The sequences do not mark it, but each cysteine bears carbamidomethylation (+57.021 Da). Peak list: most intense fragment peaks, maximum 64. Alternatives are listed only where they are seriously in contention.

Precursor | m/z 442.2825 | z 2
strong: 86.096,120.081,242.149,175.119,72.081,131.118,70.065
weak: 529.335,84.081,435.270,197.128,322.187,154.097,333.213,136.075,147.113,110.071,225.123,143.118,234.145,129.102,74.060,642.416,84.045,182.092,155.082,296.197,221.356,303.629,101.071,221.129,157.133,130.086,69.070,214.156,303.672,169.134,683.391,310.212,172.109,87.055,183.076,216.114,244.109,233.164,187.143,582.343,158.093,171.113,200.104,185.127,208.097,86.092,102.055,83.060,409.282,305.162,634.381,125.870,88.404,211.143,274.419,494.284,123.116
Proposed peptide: IQLPVVSK
Confidence: very strong, 98%
PTMs: none | Chemical formula: C41H74N10O11 | Calculated mass: 882.5539 Da | Mass error: -3.9 ppm | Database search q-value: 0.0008 | From protein: Proliferation marker protein Ki-67 (MKI67, P46013) | Species: Homo sapiens | Order not fixed by the main ion series: I1-Q2, P4-V5
Peak labels: 70.065 (imm. P), 72.081 (imm. V), 84.045 (imm. Q-NH3), 84.081 (imm. K-NH3), 86.096 (imm. L/I), 101.071 (imm. Q), 129.102 (y1-H2O), 130.086 (y1-NH3), 147.113 (y1), 169.134 (int. PV-CO), 197.128 (int. PV), 211.143 (int. LP), 214.156 (a2), 225.123 (b2-NH3), 234.145 (y2), 242.149 (b2), 296.197 (int. PVV), 310.212 (int. LPV), 333.213 (y3), 409.282 (int. LPVV), 529.335 (y5), 642.416 (y6)

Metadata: The study's record names Caenorhabditis elegans and Homo sapiens. Proteins were digested with trypsin. Instrument and fragmentation method: Q Exactive HF, HCD.